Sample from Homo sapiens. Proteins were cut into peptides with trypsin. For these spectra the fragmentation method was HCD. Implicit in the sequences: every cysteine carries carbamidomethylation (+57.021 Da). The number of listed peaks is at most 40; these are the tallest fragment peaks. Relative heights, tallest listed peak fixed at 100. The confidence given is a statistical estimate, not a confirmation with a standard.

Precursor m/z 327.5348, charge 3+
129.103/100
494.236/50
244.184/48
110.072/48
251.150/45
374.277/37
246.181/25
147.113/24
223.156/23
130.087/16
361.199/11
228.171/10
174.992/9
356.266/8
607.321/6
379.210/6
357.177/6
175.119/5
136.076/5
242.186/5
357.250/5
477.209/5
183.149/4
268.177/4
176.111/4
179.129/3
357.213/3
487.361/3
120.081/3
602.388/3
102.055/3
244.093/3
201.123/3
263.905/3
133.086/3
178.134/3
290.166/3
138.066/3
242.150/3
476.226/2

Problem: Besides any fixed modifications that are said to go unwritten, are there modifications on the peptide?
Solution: No, nothing to report.

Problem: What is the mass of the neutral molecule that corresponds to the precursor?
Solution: By the relation M = (m/z − 1.00728) × 3, M is 979.583 Da.

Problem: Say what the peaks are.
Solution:
y1 +K: 147.113
y2 +V: 246.181
y3 +K: 374.277
y4 +I: 487.361
y4++: 244.184
y5 +D: 602.388
b2 +HL: 251.150
b3 +Q: 379.210
b4 +D: 494.236
b5 +I: 607.321
y1-H2O: 129.103
y1-NH3: 130.087
y2-H2O: 228.171
y3-H2O: 356.266
y3-NH3: 357.250
y3-NH3++: 179.129
y6-NH3++: 357.213
b3-H2O: 361.199
b4-H2O: 476.226
b4-NH3: 477.209
a2: 223.156
internal LQ: 242.150
internal IK: 242.186
internal QD: 244.093
internal LQD: 357.177
imm. H: 110.072

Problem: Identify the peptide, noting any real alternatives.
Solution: HLQDIKVK - secure

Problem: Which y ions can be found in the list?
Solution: y1, y2, y3, y4 and y5.

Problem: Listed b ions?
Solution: b2, b3, b4 and b5.

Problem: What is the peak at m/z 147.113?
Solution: The ion y1 accounts for m/z 147.113: the last residue (K), charge 1+.